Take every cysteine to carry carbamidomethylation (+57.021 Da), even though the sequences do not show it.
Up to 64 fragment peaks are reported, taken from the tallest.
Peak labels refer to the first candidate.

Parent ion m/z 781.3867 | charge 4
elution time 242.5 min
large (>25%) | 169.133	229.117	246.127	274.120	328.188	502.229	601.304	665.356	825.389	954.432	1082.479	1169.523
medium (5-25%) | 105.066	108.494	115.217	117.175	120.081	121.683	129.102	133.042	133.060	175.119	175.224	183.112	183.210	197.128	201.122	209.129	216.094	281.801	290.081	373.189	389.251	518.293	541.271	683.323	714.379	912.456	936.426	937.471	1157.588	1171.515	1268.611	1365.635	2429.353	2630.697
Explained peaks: Imm-F 120.081 | a1 133.042 | internal PV-CO 169.133 | y1 175.119 | internal IS-H2O 183.112 | internal PV 197.128 | internal IS 201.122 | internal VE 229.117 | a2 246.127 | b2 274.120 | internal EC 290.081 | internal VEV 328.188 | b3 373.189 | y3 389.251 | b4 502.229 | y4 518.293 | b5 601.304 | y5 665.356 | y11²⁺ 683.323 | b6 714.379 | y6 825.389 | y7-H2O 936.426 | y7 954.432 | y8 1082.479 | y9 1169.523 | y10 1268.611 | y11 1365.635
Peptide call: CIVEVISDTLSKPSPMPVSQECFETLR
Reliability: almost certain, 99%
Alternatives: none found
Elemental formula: C134H220N34O45S3
Theoretical neutral mass: 3121.5134 Da
Share of listed intensity explained: 83%
Protein: Chromogranin-A (CHGA, P10645)
Location: 35-61
Order taken from the database: C1-I2, S7-M16, T25-L26

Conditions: Sample from Homo sapiens. Conditions of this sample: fraction: 06. The protease used was trypsin. Fragmentation: HCD.